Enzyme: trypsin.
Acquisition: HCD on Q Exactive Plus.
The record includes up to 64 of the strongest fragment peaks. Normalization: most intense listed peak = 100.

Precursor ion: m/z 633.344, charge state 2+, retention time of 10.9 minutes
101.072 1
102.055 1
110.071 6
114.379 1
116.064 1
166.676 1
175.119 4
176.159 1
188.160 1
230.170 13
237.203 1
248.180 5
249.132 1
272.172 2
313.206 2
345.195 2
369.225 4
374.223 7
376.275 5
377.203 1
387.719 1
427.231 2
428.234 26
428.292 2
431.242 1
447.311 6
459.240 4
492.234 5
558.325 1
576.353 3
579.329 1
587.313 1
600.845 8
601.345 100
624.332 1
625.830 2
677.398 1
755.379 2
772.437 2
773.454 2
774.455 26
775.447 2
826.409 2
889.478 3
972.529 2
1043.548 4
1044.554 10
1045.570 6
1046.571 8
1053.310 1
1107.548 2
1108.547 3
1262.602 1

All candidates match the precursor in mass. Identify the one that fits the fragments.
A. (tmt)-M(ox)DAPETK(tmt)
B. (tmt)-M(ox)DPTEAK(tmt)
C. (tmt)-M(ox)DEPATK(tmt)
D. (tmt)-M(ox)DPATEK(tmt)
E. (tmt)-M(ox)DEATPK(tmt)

Answer: B, (tmt)-M(ox)DPTEAK(tmt). A count of matched b and y ions gives 5 for A, 8 for B, 5 for C, 6 for D and 5 for E.

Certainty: almost certain
Ion assignments: {"102.06": "imm E", "230.17": "tag ion", "376.28": "y1", "377.20": "b1", "428.23": "b2-CH4SO", "447.31": "y2", "492.23": "b2", "576.35": "y3", "601.35": "prec-CH4SO++", "624.33": "prec-H2O++", "677.40": "y4", "755.38": "b5-CH4SO", "774.46": "y5", "826.41": "b6-CH4SO", "889.48": "y6"}